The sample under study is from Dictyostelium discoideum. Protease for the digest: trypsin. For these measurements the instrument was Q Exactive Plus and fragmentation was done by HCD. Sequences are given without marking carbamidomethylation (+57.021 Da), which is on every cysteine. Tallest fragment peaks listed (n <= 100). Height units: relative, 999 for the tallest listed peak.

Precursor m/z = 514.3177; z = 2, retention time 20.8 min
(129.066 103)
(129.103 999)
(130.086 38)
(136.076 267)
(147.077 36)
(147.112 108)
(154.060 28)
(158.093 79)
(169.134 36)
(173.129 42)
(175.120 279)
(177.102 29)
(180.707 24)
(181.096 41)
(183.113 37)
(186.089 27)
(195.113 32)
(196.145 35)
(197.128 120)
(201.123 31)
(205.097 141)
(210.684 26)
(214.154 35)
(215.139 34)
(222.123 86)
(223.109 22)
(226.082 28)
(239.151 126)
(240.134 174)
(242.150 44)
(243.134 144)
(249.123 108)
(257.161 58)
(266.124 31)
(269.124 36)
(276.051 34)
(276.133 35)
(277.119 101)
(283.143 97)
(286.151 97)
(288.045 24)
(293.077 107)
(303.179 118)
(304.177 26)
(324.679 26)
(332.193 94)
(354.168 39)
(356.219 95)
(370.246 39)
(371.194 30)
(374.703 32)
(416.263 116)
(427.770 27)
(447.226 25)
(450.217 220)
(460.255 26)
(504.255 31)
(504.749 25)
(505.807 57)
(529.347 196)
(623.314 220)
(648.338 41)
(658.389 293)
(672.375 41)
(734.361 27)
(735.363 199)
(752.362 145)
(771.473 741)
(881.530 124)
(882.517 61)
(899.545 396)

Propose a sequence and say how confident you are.
KQIELIQR (99%)

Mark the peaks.
158.093 is y1-NH3, 175.120 is y1, 239.151 is b2-H2O, 240.134 is b2-NH3, 257.161 is b2, 286.151 is y2-NH3, 303.179 is y2, 356.219 is int(IEL), 370.246 is b3, 371.194 is int(QIE), 416.263 is y3, 505.807 is precursor-NH3²⁺, 529.347 is y4, 658.389 is y5, 771.473 is y6, 881.530 is y7-H2O